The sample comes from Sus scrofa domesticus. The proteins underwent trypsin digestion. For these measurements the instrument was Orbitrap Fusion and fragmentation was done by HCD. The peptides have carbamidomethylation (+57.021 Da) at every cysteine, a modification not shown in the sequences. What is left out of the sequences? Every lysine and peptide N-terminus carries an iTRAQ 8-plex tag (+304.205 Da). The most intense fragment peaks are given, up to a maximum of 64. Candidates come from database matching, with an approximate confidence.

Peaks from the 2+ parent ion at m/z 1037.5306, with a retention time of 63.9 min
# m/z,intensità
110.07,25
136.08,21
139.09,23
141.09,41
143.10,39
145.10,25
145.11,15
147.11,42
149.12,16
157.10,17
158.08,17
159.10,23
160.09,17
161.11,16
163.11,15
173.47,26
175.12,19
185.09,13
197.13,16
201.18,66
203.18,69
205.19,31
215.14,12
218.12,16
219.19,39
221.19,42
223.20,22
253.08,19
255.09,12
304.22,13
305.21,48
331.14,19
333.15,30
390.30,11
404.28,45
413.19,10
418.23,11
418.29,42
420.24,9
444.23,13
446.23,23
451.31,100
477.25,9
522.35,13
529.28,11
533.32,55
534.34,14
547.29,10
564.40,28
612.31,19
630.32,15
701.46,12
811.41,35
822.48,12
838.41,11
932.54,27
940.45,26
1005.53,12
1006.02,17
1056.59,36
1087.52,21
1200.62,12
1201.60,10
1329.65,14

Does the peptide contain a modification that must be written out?
Yep: oxidation on M10.

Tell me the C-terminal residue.
Residue: lysine (K).

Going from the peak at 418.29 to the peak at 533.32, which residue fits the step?
Observed difference: 115.03. Matching residue: aspartate (D). Residue mass: 115.03.

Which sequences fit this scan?
- IDYDEFLEFM(ox)K - 99%

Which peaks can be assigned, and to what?
Y immonium: 136.08
a1: 390.30
b1: 418.29
y1: 451.31
b2: 533.32
b4: 811.41
b5: 940.45
precursor-CH4SO++: 1005.53
b6: 1087.52
b7: 1200.62
b8: 1329.65

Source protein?
Troponin C, slow skeletal and cardiac muscles (TNNC1, P63317), residues 148 to 158.